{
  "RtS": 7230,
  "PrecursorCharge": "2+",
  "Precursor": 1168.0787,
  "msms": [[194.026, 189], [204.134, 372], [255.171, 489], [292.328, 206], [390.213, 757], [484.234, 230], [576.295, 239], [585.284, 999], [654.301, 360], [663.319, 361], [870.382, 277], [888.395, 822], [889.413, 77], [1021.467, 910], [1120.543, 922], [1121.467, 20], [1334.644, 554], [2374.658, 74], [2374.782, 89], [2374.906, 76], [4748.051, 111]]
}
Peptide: [Formyl]-LINDTSDTLTLVEQTSWWGK [90%]
Formula: C104H159N25O36; Theoretical neutral mass: 2334.1380 Da; Precursor mass error: +2.1 ppm; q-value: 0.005; Neutral mass: 2334.143 Da
Assignments:
ion	m/z
y2	204.134
y3	390.213
y4	576.295
y5	663.319
y8	1021.467
y9	1120.543
b2	255.171
b4	484.234
b5	585.284
b8	888.395
b6-H2O	654.301
b8-H2O	870.382

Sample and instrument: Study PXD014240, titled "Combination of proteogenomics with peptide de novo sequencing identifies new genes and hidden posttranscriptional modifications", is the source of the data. The material is from Sordaria macrospora. Conditions of this sample: strain: R19027 (wild type); genotype: wild type; genome: PRJNA391581; material: mycelium; time: 7 days; medium: BMM liquid medium; method: trypsin digestion, pH 8. Proteolytic enzyme: trypsin.